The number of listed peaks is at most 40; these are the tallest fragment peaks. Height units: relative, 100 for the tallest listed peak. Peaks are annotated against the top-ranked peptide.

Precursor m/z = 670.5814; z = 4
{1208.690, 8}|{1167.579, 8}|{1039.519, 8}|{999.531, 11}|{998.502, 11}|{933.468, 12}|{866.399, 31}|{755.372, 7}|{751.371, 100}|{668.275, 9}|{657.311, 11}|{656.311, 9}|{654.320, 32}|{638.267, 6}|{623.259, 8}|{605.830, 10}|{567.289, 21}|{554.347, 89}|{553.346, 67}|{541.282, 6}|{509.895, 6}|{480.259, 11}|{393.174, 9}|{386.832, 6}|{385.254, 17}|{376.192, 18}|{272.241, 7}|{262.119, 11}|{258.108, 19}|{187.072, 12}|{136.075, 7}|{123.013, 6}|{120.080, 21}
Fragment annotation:
480.259: y4
567.289: y5 +S
654.320: y6 +S
751.371: y7 +P
376.192: y7 2+
866.399: y8 +D
187.072: b2 +AD
258.108: b3 +A
657.311: b12-NH3 2+
393.174: int(SFTG)
120.080: imm. F
136.075: imm. Y
Match: ADAYFSPIHSQLEQLLDPSSFTGR (good)
PTMs: none | Calculated mass: 2678.2976 Da | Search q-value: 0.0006 | From protein: Adenylosuccinate lyase (Adsl, A6HSY1) | Residues: 429-452 | Organism: Rattus norvegicus

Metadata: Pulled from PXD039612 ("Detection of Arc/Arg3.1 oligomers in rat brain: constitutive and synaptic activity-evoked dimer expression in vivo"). Sample organism: Rattus norvegicus. Proteolysis was carried out with trypsin. Spectra from Orbitrap Exploris 480, fragmentation method HCD.